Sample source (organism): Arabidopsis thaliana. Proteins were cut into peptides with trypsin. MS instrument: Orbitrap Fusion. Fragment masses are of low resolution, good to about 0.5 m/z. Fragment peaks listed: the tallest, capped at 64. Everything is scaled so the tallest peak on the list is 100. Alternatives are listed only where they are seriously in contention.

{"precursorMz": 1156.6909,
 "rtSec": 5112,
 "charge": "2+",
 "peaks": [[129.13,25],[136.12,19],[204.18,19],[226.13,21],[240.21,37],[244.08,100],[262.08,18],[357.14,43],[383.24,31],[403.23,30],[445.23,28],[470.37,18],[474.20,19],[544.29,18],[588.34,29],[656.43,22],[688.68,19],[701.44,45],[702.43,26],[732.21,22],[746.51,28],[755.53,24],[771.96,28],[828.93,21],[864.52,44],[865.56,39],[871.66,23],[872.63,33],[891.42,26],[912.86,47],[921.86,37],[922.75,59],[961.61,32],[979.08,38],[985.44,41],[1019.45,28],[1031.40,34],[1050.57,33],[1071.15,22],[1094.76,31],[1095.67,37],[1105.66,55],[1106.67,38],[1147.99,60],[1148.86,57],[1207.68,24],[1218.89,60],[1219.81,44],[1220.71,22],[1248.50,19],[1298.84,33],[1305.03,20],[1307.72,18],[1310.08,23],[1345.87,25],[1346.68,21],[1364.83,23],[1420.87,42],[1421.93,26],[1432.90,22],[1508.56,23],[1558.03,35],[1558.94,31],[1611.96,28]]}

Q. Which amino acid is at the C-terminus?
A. K, that is, lysine.

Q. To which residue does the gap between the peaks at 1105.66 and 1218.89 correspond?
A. Here the gap is 113.23, a match for leucine or isoleucine (L/I) with its residue mass of 113.08.

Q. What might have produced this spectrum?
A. LLSGVTIAHGGVLPNINSVLLPK
Reliability: 0.99
Other candidates: none in contention

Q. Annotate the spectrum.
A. 244.08 y2, 357.14 y3, 656.43 y6, 1094.76 y10, 1207.68 y11, 1420.87 y14, 1558.03 y15, 871.66 y17^2, 755.53 b8, 1105.66 b12, 1218.89 b13, 771.96 b16^2, 872.63 b18^2, 129.13 y1-H2O, 226.13 y2-H2O, 1345.87 y13-H2O, 1611.96 y16-NH3, 864.52 a9, 470.37 y4 or b5, 1147.99 prec-H2O^2, 1106.67 b12 M+1, 1219.81 b13 M+1, 1346.68 y13-H2O M+1, 1421.93 y14 M+1, 1558.94 y15 M+1

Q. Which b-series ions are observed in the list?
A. b8, b12, b13, b16 and b18.